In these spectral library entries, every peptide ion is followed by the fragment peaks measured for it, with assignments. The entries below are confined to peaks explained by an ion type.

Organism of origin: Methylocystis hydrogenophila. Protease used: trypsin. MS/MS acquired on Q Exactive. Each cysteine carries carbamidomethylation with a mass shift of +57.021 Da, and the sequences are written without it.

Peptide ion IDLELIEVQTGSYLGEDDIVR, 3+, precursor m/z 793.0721
175.119  21 y1, 201.124  13 a2, 215.139  10 int. LE-CO, 228.134  8 int. VQ, 229.119  18 b2, 243.133  17 int. LE, 342.202  11 b3, 356.218  9 int. LEL,
358.162  9 int. DLE, 387.271  12 y3, 471.246  26 b4, 502.299  14 y4, 584.333  23 b5, 617.327  13 y5, 697.413  13 b6, 746.372  15 y6,
803.388  100 y7, 826.457  10 b7, 916.473  47 y8, 1079.537  12 y9, 1166.563  8 y10, 1223.597  13 y11, 1324.641  17 y12
Match confidence: 99%

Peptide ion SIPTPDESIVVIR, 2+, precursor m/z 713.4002
171.113  41 int. PT-CO, 173.128  41 a2, 175.119  7 y1, 181.097  3 int. PT-H2O, 183.150  2 int. IP-CO, 185.092  2 int. PD-CO, 199.108  53 int. PT, 201.123  8 b2,
211.144  3 int. IP, 213.087  8 int. PD, 288.203  3 y2, 298.176  1 b3, 312.191  2 int. IPT, 314.134  1 int. TPD, 324.118  1 int. PDE-H2O, 342.129  6 int. PDE,
387.271  5 y3, 429.161  3 int. PDES, 486.340  9 y4, 505.287  4 y9-H2O(2+), 514.293  100 y9(2+), 542.246  2 int. PDESI, 564.816  17 y10(2+), 599.423  4 y5,
604.338  6 y11-H2O(2+), 613.343  28 y11(2+), 641.314  2 int. PDESIV, 686.456  12 y6, 815.498  13 y7, 930.524  11 y8, 1027.578  100 y9, 1128.625  9 y10,
1207.665  1 y11-H2O, 1225.680  30 y11
Match confidence: 99%

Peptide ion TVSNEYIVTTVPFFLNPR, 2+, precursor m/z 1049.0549
173.128  10 a2, 201.123  8 b2, 202.082  5 int. SN, 261.160  7 int. FL, 272.172  9 y2, 331.125  9 int. SNE, 386.213  7 y3, 494.186  8 int. SNEY,
499.296  4 y4, 513.229  6 b5-H2O, 514.215  6 b5-NH3, 531.241  7 b5, 646.371  4 y5, 676.293  9 b6-H2O, 677.280  9 b6-NH3, 694.301  5 b6,
789.375  8 b7-H2O, 790.367  9 b7-NH3, 807.387  6 b7, 890.488  100 y7, 989.557  25 y8, 1090.604  28 y9, 1191.651  69 y10, 1290.720  72 y11,
1403.807  35 y12, 1566.867  22 y13
Match confidence: 99%

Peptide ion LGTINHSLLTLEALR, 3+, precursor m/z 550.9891
143.118  6 a2, 171.113  9 b2, 175.119  17 y1, 359.240  16 y3, 488.283  38 y4, 576.842  5 y10(2+), 601.367  25 y5, 702.415  37 y6,
723.378  8 b7, 740.926  6 y13(2+), 760.432  11 y14-H2O(2+), 760.933  15 y14-NH3(2+), 769.439  19 y14(2+), 815.500  16 y7, 818.455  8 b8-H2O, 836.463  13 b8,
928.586  7 y8, 932.513  100 b9-NH3, 949.545  5 b9, 1015.613  14 y9, 1032.579  5 b10-H2O, 1152.684  5 y10
Match confidence: 99%